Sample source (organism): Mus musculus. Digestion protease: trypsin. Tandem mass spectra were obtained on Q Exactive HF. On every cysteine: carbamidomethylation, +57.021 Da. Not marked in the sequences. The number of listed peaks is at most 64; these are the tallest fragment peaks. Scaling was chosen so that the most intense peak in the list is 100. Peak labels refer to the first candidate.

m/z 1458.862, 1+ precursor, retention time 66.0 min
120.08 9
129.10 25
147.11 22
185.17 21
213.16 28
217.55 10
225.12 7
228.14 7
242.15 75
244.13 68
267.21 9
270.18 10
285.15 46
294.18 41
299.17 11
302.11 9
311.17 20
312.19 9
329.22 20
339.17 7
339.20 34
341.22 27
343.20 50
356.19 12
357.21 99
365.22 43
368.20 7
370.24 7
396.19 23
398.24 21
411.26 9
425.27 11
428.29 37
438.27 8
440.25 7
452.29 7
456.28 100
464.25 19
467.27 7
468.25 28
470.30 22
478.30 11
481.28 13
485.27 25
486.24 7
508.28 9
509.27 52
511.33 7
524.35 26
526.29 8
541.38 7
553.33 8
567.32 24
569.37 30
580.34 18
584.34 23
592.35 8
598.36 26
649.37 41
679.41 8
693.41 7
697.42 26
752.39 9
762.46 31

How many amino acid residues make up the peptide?
Residue count: 14.

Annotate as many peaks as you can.
147.11 is y1+ +K, 294.18 is y2+ +F, 365.22 is y3+ +A, 478.30 is y4+ +I, 592.35 is y5+ +N, 649.37 is y6+ +G, 762.46 is y7+ +L, 213.16 is b2+ +VI, 357.21 is b4+ +SG, 456.28 is b5+ +V, 569.37 is b6+ +L, 697.42 is b7+ +Q, 129.10 is y1-H2O+, 679.41 is b7-H2O+, 185.17 is a2+, 329.22 is a4+, 428.29 is a5+, 244.13 is internal SGV, 270.18 is internal GVL, 285.15 is internal LGN, 299.17 is internal QLG, 341.22 is internal VLQ, 356.19 is internal GNIA, 398.24 is internal GVLQ, 120.08 is immonium F

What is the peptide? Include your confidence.
VISGVLQLGNIAFK
Confidence: 99%

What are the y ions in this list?
y1, y2, y3, y4, y5, y6 and y7.

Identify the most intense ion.
m/z 456.28 is identified as b5+, representing the first 5 residues (VISGV), charge 1+.